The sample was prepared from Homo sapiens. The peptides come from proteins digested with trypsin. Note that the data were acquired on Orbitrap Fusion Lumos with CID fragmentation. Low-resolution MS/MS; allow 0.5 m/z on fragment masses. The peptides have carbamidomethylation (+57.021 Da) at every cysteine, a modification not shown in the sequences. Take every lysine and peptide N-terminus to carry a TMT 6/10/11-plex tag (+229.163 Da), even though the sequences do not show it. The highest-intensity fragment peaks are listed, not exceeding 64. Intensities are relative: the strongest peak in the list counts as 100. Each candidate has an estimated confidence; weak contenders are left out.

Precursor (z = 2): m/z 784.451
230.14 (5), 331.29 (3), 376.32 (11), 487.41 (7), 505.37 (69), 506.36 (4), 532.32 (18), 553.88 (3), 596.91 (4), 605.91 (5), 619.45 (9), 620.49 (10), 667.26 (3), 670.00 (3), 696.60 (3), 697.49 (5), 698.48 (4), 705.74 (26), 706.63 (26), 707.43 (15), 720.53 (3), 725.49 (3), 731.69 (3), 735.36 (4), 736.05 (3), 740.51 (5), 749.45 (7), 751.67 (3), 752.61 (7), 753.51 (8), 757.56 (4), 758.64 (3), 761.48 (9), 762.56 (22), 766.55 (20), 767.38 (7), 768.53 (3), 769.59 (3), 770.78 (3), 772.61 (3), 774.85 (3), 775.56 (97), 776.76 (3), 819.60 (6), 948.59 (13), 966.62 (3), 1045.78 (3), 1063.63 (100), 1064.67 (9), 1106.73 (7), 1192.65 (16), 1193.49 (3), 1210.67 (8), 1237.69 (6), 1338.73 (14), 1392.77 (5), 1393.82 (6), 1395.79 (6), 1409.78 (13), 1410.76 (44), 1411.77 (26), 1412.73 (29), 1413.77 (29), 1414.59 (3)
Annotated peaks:
1063.63: b5
775.56: p-H2O++
505.37: y2
532.32: b5++
1192.65: b6
948.59: b4
376.32: y1
620.49: y3
619.45: y6++
1064.67: b5 iso1
487.41: y2-H2O
749.45: y4
1106.73: y5
819.60: b3
1237.69: y6
506.36: y2 iso1
1193.49: b6 iso1
553.88: y5++
331.29: b1
Shortlist:
- TMKEDEK | 99%
Elemental formula: C59[13C]12H121N12[15N]3O21S | Theoretical neutral mass: 1566.8896 Da | Intensity explained: 49% | Backbone bonds with an ion: 6 of 6 | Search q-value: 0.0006 | Organism: Homo sapiens | Order not shown by the fragments: none